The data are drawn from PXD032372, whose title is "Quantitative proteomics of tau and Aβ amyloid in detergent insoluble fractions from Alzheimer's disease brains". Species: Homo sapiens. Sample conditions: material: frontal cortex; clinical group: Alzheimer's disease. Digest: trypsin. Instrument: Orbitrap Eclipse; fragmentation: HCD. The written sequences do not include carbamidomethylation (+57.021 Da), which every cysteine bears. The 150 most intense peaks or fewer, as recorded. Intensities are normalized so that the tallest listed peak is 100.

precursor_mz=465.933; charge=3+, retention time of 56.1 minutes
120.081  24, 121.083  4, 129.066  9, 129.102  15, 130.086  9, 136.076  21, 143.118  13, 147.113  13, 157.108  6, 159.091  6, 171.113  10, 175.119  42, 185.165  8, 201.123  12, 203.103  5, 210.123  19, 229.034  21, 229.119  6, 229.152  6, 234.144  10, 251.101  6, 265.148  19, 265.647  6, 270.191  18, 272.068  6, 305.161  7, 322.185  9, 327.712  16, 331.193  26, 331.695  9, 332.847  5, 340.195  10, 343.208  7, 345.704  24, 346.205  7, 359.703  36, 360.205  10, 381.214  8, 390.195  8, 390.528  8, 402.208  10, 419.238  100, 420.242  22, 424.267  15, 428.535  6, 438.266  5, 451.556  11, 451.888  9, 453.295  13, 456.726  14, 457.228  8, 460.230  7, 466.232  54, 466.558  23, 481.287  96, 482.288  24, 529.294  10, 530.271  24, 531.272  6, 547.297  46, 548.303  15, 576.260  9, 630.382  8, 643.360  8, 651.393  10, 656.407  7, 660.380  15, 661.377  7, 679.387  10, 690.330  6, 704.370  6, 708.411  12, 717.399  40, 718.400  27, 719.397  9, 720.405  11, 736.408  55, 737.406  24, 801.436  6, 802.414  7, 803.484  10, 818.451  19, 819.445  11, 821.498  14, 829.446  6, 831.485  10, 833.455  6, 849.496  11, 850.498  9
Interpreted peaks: imm F = 120.081 | imm F 13C = 121.083 | int(GL-28) = 143.118 | y1-18 = 157.108 | int(GL) = 171.113 | y1 = 175.119 | y3^2+ = 210.123 | b2 = 270.191 | y2-17 = 305.161 | y2 = 322.185 | b7-18^2+ = 331.193 | b7-18^2+ 13C = 331.695 | b7^2+ = 340.195 | b8-18^2+ = 359.703 | b8-18^2+ 13C = 360.205 | y3-17 = 402.208 | y3 = 419.238 | y3 13C = 420.242 | b4 = 424.267 | a5 = 453.295 | b5 = 481.287 | b5 13C = 482.288 | b11-17^2+ = 529.294 | y4-17 = 530.271 | y4-17 13C = 531.272 | y4 = 547.297 | y4 13C = 548.303 | y5-17 = 643.360 | a7 = 651.393 | y5 = 660.380 | b7 = 679.387 | a8 = 708.411 | y6 = 717.399 | y6 13C = 718.400 | b8 = 736.408 | b8 13C = 737.406 | y7 = 818.451 | a9 = 821.498 | b9-18 = 831.485 | b9 = 849.496 | b9 13C = 850.498
Interpretation: RLPGGPTGLQPFR (confidence 99%)
Modified residues: none; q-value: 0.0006; Source protein: Kelch repeat and BTB domain-containing protein 11 (KBTBD11, O94819); Location: 542-554; Observed mass: 1394.777 Da; Specificity: one end was not made by the enzyme; Residues the ladder does not order: R1-L2, P3-G4